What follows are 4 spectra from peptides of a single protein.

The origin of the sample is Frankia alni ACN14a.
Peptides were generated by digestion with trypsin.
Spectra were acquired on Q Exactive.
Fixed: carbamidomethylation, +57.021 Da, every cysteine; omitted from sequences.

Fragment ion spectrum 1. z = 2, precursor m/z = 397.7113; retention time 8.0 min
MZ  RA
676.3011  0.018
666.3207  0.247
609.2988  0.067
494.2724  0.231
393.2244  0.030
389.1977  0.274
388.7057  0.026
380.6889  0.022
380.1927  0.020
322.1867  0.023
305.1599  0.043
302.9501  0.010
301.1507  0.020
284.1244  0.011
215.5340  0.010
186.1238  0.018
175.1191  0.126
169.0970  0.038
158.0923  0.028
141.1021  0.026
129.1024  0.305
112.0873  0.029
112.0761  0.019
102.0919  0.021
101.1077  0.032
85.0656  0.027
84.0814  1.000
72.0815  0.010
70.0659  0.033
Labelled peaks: y1 175.1191, y2 322.1867, y3 393.2244, y4 494.2724, y5 609.2988, y6 666.3207, b2 186.1238, b3 301.1507, y1-NH3 158.0923, y2-NH3 305.1599, b2-NH3 169.0970, b3-NH3 284.1244, a1 101.1077, precursor-H2O²⁺ 388.7057, precursor-NH3²⁺ 389.1977, imm. K-NH3 84.0814, imm. R-NH3 112.0873
Call: KGDTAFR
How sure: confident

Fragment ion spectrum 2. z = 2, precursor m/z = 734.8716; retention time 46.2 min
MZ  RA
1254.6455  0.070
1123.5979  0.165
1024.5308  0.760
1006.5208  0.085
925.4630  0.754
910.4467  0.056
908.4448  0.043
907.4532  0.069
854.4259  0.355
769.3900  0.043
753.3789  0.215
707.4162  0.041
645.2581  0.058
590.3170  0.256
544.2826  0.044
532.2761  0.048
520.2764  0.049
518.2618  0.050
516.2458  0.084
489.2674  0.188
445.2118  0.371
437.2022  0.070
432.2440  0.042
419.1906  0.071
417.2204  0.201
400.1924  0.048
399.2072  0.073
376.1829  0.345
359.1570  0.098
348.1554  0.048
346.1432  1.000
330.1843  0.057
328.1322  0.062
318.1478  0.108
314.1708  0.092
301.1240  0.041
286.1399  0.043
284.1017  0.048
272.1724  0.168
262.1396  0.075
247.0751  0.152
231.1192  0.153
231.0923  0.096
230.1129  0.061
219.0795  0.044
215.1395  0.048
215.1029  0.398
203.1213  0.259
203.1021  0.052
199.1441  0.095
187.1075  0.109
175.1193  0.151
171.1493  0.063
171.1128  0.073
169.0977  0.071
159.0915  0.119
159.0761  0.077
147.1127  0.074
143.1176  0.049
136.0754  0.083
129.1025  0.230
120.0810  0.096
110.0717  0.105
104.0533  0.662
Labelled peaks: y1 147.1127, y2 262.1396, y3 376.1829, y4 489.2674, y5 590.3170, y6 753.3789, y7 854.4259, y8 925.4630, y9 1024.5308, y10 1123.5979, y11 1254.6455, b2 215.1029, b3 346.1432, b4 445.2118, b5 544.2826, y1-H2O 129.1025, y3-NH3 359.1570, y8-H2O 907.4532, y8-NH3 908.4448, y9-H2O 1006.5208, b3-H2O 328.1322, a2 187.1075, a3 318.1478, internal VA-CO 143.1176, internal VA 171.1128, internal VV-CO 171.1493, internal VV 199.1441, internal TI 215.1395, internal DM-CO 219.0795, internal DM 247.0751, internal MVV 330.1843, internal ATYT 437.2022, imm. M 104.0533, imm. Y 136.0754
Call: VDMVVATYTINDK
How sure: confident

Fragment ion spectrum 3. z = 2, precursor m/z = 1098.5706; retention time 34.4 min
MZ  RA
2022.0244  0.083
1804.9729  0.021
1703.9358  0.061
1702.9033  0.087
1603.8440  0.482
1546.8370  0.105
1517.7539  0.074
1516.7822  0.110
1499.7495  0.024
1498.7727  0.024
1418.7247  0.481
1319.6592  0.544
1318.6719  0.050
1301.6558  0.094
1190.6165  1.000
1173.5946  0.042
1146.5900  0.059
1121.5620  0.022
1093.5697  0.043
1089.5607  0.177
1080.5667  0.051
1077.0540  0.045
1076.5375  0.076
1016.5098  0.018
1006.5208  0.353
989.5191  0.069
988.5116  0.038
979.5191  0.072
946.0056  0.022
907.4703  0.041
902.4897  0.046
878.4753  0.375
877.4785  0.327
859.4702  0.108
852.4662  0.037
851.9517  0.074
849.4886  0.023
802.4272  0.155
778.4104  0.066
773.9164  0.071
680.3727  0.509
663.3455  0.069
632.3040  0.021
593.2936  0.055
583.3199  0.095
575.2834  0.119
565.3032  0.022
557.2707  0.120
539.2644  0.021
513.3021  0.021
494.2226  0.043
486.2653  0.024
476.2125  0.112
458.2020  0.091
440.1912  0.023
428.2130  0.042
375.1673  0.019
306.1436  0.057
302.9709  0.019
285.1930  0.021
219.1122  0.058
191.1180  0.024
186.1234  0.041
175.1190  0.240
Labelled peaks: y1 175.1190, y4 486.2653, y5 583.3199, y6 680.3727, y8 878.4753, y9 979.5191, y10 1093.5697, y11 1190.6165, y12 1319.6592, y13 1418.7247, y14 1546.8370, y14²⁺ 773.9164, y15 1603.8440, y15²⁺ 802.4272, y16 1702.9033, y16²⁺ 851.9517, y17²⁺ 902.4897, y18²⁺ 946.0056, y19²⁺ 989.5191, b2 219.1122, b3 306.1436, b5 494.2226, b6 593.2936, b8 778.4104, b9 877.4785, b10 1006.5208, b13 1318.6719, b15 1516.7822, b20 2022.0244, y5-H2O 565.3032, y6-NH3 663.3455, y10-NH3 1076.5375, y11-NH3 1173.5946, b4-H2O 375.1673, b5-H2O 476.2125, b6-H2O 575.2834, b7-H2O 632.3040, b9-H2O 859.4702, b10-H2O 988.5116, b13-NH3 1301.6558, b15-H2O 1498.7727, b15-NH3 1499.7495, a2 191.1180, a9 849.4886, precursor-H2O²⁺ 1089.5607, internal GK 186.1234, internal VGK 285.1930
Call: AFSSTVGKVEPNTPTPPPVDR
How sure: confident

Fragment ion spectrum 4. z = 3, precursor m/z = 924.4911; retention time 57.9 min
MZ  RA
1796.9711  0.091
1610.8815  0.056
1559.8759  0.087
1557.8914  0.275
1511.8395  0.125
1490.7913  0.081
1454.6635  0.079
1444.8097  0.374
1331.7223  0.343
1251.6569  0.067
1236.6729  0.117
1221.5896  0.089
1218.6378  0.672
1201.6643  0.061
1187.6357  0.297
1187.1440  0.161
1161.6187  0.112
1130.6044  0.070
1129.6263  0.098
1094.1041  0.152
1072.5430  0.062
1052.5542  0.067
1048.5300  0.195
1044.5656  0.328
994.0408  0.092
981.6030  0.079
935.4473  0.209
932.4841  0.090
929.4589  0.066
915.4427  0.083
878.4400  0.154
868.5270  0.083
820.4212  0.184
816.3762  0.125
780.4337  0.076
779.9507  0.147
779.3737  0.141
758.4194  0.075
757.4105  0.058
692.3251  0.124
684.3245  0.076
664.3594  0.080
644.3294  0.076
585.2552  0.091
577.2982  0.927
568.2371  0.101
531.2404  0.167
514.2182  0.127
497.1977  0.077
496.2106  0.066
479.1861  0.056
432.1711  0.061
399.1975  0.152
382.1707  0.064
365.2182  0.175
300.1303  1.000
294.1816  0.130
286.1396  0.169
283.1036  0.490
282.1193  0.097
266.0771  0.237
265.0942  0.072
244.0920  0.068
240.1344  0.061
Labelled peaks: y2 294.1816, y3 365.2182, y5 577.2982, y6 692.3251, y7 820.4212, y8 935.4473, y9 1048.5300, y10 1161.6187, y11 1218.6378, y12 1331.7223, y13 1444.8097, y14 1557.8914, y18²⁺ 994.0408, y19²⁺ 1044.5656, y20²⁺ 1094.1041, y21²⁺ 1129.6263, y23²⁺ 1236.6729, b3 300.1303, b4 399.1975, b3-H2O 282.1193, b3-NH3 283.1036, b4-NH3 382.1707, b5-H2O 496.2106, b5-NH3 497.1977, b6-NH3 568.2371, internal VDA 286.1396, internal TTDN 432.1711
Call: NGQVDAVTTDNVILLGLIDKDPDAFK
How sure: confident

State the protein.
Glutamate binding protein of ABC transporter system (FRAAL5714, Q0RDX0).

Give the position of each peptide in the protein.
VDMVVATYTINDK (154-166), NGQVDAVTTDNVILLGLIDKDPDAFK (240-265), KGDTAFR (282-288), AFSSTVGKVEPNTPTPPPVDR (307-327).

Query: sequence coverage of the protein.
That is 67 of 330 residues, so 20%.